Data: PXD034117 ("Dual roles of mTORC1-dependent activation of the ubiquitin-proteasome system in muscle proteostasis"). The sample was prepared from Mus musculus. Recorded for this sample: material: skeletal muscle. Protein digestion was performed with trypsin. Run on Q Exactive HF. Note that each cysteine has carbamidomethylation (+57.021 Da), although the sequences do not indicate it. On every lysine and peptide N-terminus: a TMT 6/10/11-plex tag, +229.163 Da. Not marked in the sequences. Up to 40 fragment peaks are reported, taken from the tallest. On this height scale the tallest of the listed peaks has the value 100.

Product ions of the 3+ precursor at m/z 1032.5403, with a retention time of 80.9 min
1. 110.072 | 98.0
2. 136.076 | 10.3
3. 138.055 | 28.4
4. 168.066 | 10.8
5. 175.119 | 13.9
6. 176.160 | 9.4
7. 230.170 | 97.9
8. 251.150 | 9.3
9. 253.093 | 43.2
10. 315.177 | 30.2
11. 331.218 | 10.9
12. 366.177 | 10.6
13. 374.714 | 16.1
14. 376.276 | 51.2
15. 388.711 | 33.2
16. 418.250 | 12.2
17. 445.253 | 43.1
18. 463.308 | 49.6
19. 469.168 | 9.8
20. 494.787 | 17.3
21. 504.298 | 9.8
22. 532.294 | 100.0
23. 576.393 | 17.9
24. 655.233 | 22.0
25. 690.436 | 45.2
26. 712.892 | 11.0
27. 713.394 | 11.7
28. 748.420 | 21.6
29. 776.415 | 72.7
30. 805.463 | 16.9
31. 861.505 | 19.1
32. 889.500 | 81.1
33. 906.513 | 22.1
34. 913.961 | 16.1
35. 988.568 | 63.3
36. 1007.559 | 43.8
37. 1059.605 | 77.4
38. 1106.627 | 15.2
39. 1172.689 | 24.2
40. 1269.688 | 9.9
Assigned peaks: y1 (376.276), y2 (463.308), y3 (576.393), y4 (690.436), y5 (805.463), y6 (906.513), y7 (1007.559), y8 (1106.627), y9 (1269.688), b1 (331.218), b2 (418.250), b3 (532.294), b5 (776.415), b6 (889.500), b7 (988.568), b8 (1059.605), b9 (1172.689), b11^2 (712.892), b15^2 (913.961), a3 (504.298), a5 (748.420), a6 (861.505), IH internal (251.150), HD internal (253.093), IHD internal (366.177), HDSE internal (469.168), Imm-H (110.072), Imm-Y (136.076), cleaved tag (230.170), b11^2 iso1 (713.394)
Suggested sequence: TSNPFLVAIHDSEADYVTTDNLSK
ID confidence: secure, 99%
Not ruled out: none close
Theoretical neutral mass: 3094.5865 Da; Precursor mass error: +4.1 ppm; Bonds covered: 18 of 23; Protein match: Reticulon-4 (Rtn4, Q99P72); Location: 492-515; Species: Mus musculus; Order taken from the database: P4-F5, H10-D11, S12-D15